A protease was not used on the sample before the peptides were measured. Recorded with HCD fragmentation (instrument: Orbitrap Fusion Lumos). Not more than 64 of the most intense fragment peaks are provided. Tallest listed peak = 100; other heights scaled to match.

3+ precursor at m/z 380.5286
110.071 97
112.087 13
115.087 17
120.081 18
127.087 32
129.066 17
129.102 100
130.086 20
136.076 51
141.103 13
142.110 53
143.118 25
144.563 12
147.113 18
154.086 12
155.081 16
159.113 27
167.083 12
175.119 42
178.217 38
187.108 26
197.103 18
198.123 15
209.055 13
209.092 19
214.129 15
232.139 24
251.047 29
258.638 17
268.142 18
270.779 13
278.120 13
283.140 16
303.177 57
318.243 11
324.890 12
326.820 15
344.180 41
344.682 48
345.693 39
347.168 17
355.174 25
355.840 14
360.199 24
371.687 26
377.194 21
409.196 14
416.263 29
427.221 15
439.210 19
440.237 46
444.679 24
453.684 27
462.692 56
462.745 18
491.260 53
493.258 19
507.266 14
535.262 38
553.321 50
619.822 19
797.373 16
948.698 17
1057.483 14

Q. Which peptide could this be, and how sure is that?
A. NTAYHLHQR - 99%

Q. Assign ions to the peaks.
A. 110.071: immonium H; 112.087: immonium R-NH3; 136.076: immonium Y; 175.119: y1; 303.177: y2; 345.693: y5^2; 427.221: y6^2; 440.237: y3; 462.745: y7^2; 553.321: y4

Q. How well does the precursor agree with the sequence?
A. We calculate m/z 380.5283, so the error is +0.7 ppm.

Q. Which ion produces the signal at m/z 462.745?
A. m/z: 462.745 | Ion: y7^2 | Description: the last 7 residues (AYHLHQR), charge 2+

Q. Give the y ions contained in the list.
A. y1, y2, y3, y4, y5, y6 and y7.